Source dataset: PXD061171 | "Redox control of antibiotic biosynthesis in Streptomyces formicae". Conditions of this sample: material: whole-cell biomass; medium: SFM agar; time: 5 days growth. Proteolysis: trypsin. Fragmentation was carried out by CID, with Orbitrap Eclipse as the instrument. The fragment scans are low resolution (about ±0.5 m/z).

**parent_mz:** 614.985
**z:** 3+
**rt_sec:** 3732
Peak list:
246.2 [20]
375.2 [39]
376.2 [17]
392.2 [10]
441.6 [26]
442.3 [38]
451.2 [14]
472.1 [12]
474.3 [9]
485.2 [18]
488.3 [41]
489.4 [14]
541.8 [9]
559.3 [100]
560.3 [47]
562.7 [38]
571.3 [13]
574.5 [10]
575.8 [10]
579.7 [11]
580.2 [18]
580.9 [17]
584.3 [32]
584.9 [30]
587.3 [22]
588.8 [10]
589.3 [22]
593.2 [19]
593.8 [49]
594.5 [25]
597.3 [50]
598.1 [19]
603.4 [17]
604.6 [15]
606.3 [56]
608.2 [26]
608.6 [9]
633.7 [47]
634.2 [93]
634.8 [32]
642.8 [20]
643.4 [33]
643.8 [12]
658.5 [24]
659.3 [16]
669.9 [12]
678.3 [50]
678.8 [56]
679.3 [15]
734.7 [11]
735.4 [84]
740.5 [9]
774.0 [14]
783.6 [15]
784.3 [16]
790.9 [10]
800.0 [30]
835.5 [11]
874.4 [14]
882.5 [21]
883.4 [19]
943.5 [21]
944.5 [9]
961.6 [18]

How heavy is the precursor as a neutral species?
Neutral mass: 1841.933 Da; formula: (m/z − 1.00728) × 3.

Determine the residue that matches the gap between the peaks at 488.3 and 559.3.
With a residue mass of 71.0, alanine (A) matches the gap of 71.0.

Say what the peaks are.
246.2 y(2); 375.2 y(3); 488.3 y(4); 489.4 y(4) 13C; 559.3 y(5); 560.3 y(5) 13C; 584.3 b(8)-H2O++; 593.2 b(8)++; 642.8 b(9)++; 658.5 y(6); 678.8 b(10)++; 874.4 y(8); 882.5 b(5); 961.6 y(9)

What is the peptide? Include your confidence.
[+304.2071]-EEYGVSDTVALEAR (99%)